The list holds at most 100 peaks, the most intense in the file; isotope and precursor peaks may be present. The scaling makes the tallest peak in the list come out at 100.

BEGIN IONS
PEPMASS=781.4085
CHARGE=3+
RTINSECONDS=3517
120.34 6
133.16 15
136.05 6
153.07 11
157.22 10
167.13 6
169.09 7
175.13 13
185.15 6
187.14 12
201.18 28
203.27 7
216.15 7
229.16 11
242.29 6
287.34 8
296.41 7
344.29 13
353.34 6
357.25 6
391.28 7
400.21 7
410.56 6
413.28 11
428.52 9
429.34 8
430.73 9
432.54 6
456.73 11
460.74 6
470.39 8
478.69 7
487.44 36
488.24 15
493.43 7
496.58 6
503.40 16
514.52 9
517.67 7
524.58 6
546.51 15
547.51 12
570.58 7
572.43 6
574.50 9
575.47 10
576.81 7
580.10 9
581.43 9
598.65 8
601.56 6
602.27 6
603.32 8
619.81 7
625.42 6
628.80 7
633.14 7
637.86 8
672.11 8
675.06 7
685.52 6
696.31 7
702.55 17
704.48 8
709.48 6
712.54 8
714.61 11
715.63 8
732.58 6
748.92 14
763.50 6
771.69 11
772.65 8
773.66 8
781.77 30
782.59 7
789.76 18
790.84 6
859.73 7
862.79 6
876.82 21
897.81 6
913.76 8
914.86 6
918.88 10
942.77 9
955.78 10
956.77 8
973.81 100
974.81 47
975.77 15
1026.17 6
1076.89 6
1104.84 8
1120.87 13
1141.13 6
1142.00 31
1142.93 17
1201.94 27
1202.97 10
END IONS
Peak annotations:
imm. F 120.34
b3-H2O 410.56
b3 428.52
y4 432.54
b8(2+) or y10(2+) 487.44
y5 503.40
y6 574.50
y12(2+) 601.56
y7 702.55
b6 771.69
y8 789.76
y8 M+1 790.84
y9-NH3 859.73
y9 876.82
b8-H2O or y10-H2O 955.78
y10 or b8 973.81
y11 1104.84
b10 1142.00
b10 M+1 1142.93
y12 1201.94
y12 M+1 1202.97
Assignment: KLWPFVSDPAPMPSSQAAVSAR
ID confidence: high, 99%
Modifications: none
Calculated monoisotopic mass: 2341.1889 Da
Cleavages seen: 10 of 21

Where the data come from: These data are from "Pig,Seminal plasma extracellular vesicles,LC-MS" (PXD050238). Organism: Sus scrofa domesticus. Extracellular vesicles isolated from seminal plasma by differential ultracentrifugation and 0.22 µm filtration; lysed in 8 M urea, reduced, alkylated, trypsin-digested by FASP; C18 nano-LC with 12-step separation on Orbitrap Fusion, data-dependent MS/MS. Conditions of this sample: strain: Yorkshire; material: seminal plasma extracellular vesicles; extract: ultracentrifugation-isolated vesicles, urea lysis, FASP trypsin digest. The peptides come from proteins digested with trypsin. For these measurements the instrument was Orbitrap Fusion and fragmentation was done by HCD. Fragment tolerance: 0.5 m/z.